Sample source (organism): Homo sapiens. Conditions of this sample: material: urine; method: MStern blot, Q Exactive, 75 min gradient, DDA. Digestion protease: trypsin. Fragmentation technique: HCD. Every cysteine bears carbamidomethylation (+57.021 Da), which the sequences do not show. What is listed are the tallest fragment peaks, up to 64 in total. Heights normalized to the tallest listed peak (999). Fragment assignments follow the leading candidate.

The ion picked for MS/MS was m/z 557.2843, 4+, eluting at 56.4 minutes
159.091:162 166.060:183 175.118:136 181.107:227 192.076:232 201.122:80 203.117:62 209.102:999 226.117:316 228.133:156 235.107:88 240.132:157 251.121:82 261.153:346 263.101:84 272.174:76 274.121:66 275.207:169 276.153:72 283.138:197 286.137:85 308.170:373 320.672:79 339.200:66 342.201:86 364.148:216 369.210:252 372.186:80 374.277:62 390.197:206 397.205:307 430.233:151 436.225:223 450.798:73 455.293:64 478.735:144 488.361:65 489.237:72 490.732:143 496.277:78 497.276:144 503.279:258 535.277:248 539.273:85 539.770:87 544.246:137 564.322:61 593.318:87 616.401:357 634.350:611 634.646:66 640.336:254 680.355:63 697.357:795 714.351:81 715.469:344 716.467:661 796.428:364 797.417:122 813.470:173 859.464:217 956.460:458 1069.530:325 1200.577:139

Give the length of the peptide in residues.
Length: 20 residues.

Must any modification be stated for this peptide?
The answer is no.

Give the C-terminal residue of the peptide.
Lysine, i.e. K.

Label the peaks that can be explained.
y3 +GGK 261.153
y4 +E 390.197
y5 +L 503.279
y6 +H 640.336
y6^2+ 320.672
y7 +G 697.357
y8 +V 796.428
y9 +C 956.460
y9^2+ 478.735
y10 +L 1069.530
y10^2+ 535.277
y11 +M 1200.577
b2 +AH 209.102
b3 +V 308.170
b4 +Q 436.225
b5 +K 564.322
y4-H2O 372.186
a2 181.107
int VT 201.122
int VQ 228.133
int DF-CO 235.107
int DF 263.101
int LC 274.121
int TDF 364.148
int VQKV 455.293

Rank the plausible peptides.
AHVQKVTDFMLCVGHLEGGK (very high)